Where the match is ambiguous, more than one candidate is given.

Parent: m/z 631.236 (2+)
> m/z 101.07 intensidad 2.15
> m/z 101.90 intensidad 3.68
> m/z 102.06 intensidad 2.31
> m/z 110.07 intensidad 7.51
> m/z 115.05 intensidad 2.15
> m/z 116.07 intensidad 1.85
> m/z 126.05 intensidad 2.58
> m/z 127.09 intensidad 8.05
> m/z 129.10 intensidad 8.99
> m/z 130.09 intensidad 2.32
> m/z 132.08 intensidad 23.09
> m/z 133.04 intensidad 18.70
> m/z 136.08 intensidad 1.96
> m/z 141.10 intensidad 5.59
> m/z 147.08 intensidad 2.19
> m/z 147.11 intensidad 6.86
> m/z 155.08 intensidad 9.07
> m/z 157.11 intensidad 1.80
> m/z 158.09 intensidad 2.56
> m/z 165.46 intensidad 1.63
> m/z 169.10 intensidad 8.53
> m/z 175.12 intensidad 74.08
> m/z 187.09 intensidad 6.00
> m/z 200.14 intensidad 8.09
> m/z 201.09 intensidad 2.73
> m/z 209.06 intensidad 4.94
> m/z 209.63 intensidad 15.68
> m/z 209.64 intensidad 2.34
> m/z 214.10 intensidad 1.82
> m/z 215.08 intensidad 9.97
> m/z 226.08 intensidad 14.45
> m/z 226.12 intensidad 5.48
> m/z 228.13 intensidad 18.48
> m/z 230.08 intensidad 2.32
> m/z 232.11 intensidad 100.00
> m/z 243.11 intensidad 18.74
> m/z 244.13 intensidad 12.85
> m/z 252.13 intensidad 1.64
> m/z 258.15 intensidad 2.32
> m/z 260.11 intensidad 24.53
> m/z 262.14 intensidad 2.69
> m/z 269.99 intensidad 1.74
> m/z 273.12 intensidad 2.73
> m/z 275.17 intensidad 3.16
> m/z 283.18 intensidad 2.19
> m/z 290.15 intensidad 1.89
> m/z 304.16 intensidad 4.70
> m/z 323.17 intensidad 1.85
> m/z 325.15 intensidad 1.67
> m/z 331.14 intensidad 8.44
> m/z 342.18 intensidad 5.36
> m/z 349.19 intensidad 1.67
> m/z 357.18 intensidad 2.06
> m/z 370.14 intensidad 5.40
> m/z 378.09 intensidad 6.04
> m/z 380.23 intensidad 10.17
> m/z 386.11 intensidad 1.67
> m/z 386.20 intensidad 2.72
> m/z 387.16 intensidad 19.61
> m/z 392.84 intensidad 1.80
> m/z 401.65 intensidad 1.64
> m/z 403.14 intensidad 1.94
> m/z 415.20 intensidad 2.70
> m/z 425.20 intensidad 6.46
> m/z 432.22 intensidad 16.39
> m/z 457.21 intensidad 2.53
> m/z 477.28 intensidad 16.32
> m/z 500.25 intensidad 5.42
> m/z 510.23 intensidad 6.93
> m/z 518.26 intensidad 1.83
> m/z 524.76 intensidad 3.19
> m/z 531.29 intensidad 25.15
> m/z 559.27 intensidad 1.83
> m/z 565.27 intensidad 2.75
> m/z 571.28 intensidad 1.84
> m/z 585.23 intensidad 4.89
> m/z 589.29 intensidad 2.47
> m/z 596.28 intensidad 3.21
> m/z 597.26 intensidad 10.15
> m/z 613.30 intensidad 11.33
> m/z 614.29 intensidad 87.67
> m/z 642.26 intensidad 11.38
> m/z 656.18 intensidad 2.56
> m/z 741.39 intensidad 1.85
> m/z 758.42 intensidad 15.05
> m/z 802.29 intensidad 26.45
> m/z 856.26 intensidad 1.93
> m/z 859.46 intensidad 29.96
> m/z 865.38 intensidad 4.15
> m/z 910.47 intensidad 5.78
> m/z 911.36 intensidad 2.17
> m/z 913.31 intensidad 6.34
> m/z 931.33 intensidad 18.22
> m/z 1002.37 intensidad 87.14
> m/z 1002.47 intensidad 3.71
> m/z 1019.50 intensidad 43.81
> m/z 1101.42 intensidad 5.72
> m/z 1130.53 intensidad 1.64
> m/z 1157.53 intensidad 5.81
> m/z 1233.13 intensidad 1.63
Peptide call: C(cam)VAQ(deam)C(cam)GC(cam)YDK
Match confidence: 99%
Formula: C49H76N14O19S3 | Calculated monoisotopic mass: 1260.4573 Da | Protein match: Mucin-5B (MUC5B, Q9HC84)
Ions assigned:
129.10	y1-H2O
130.09	y1-NH3
133.04	a1
136.08	imm Y
147.11	y1
232.11	a2
244.13	y2-H2O
260.11	b2
262.14	y2
331.14	b3
378.09	int. C(cam)GC(cam)
401.65	y6^2
425.20	y3
585.23	y4
642.26	y5
802.29	y6
913.31	y7-H2O
931.33	y7
1002.37	y8
1101.42	y9

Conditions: Organism of origin: Homo sapiens. Sample details: material: stimulated saliva; extract: LysC and trypsin digest; method: nano-LC C18 reversed phase, Q Exactive HF, top12 DDA HCD. Peptides were generated by digestion with trypsin. The spectra were recorded with HCD fragmentation.